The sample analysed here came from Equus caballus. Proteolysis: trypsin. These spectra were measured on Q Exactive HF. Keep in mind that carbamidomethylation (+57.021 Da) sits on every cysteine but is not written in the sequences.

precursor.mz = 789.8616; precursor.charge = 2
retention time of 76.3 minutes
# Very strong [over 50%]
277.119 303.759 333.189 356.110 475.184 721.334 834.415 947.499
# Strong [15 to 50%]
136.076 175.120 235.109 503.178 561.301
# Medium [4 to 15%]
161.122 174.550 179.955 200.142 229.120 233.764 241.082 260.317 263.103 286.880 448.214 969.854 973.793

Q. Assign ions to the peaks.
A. y1 +R at 175.120, y3 +GT at 333.189, y4 +D at 448.214, y5 +L at 561.301, y6 +C at 721.334, y7 +L at 834.415, y8 +L at 947.499, b2 +(pyro)-QE at 241.082, b3 +D at 356.110, b4 +F at 503.178, a4 at 475.184, LD internal at 229.120, DF-CO internal at 235.109, DF internal at 263.103, FE internal at 277.119

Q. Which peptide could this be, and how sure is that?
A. {"(pyro)-QEDFELLCLDGTR": "near certain"}

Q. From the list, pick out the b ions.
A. b2, b3 and b4.

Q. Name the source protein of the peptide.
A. Lactotransferrin (LTF, O77811), residues 572 to 584.

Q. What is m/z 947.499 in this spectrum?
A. m/z 947.499 represents y8, namely the last 8 residues (LLCLDGTR), charge 1+.